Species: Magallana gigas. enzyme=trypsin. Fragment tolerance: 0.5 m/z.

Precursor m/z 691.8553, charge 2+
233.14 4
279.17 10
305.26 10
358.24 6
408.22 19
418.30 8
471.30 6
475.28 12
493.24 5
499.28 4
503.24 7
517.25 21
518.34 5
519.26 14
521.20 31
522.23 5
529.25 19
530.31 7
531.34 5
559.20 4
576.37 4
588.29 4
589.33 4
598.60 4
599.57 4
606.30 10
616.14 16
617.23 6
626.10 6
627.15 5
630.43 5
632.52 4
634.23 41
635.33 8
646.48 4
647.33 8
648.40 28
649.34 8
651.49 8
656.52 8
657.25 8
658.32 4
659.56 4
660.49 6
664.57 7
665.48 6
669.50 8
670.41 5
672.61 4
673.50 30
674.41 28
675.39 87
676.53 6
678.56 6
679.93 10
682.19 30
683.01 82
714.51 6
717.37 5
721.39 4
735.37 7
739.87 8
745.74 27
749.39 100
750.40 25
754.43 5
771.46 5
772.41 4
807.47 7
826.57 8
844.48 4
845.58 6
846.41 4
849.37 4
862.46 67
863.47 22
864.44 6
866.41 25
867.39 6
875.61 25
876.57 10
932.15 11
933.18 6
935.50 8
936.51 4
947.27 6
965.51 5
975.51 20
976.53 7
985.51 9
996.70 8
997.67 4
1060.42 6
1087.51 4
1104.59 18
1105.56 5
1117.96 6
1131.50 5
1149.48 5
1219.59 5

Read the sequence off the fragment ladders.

Neutral precursor mass: 1381.696 Da, from m/z 691.8553 at charge 2+.

y-ion series, C-terminus onward, starting at 19.018 (water plus a proton):
y(n) 305.26: +286.24 = unidentified residues
y(n) 418.30: +113.04 = L/I
y(n) 519.26: +100.96 = T
y(n) 648.40: +129.14 = E
y(n) 749.39: +100.99 = T
y(n) 862.46: +113.07 = L/I
y(n) 975.51: +113.05 = L/I
y(n) 1104.59: +129.08 = E
y(n) 1219.59: +115.00 = D
What remains between the final y ion and the whole peptide (MH+)? 163.11 = Y

b series from the N-terminal end, starting value H+ (1.007):
b2 279.17: +278.16 = a gap, perhaps D + Y, or F + M, or M + M(+15.99)
b3 408.22: +129.05 = E
b4 521.20: +112.98 = L/I
b5 634.23: +113.03 = L/I
b6 735.37: +101.14 = T
b8 965.51: +230.14 = a gap, perhaps D + D, or E + T, or M + V
b10 1149.48: +183.97 = a gap, perhaps A + L/I, or P + S
End of the b ladder to MH+ - H2O: 215.21 = a gap, perhaps K/Q + S, or N + T

Joining the ladders at b 1149.48 and y 305.26: 71.03 = A

These singly charged ions give only part of the sequence: YDELLTETLA[gap 215.21]. Any L could be I.

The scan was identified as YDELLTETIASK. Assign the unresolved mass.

Gap 215.21 -> SK (215.127)
Total: 1381.698 Da calculated, 1381.696 Da from the precursor.

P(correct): 99%
Fragment ions: b(2) 279.17; y(3) 305.26; b(3) 408.22; y(4) 418.30; a(4) 493.24; b(4)-H2O 503.24; y(5) 519.26; b(4) 521.20; b(4) isotope 522.23; a(5) 606.30; b(5)-H2O 616.14; b(5)-H2O isotope 617.23; b(5) 634.23; b(5) isotope 635.33; y(6) 648.40; y(6) isotope 649.34; p-H2O^2+ 683.01; b(6)-H2O 717.37; b(6) 735.37; y(7) 749.39; y(7) isotope 750.40; y(8)-H2O 844.48; y(8) 862.46; y(8) isotope 863.47; b(8) 965.51; y(9) 975.51; y(9) isotope 976.53; b(9)-H2O 1060.42; y(10) 1104.59; y(10) isotope 1105.56; b(10)-H2O 1131.50; b(10) 1149.48; y(11) 1219.59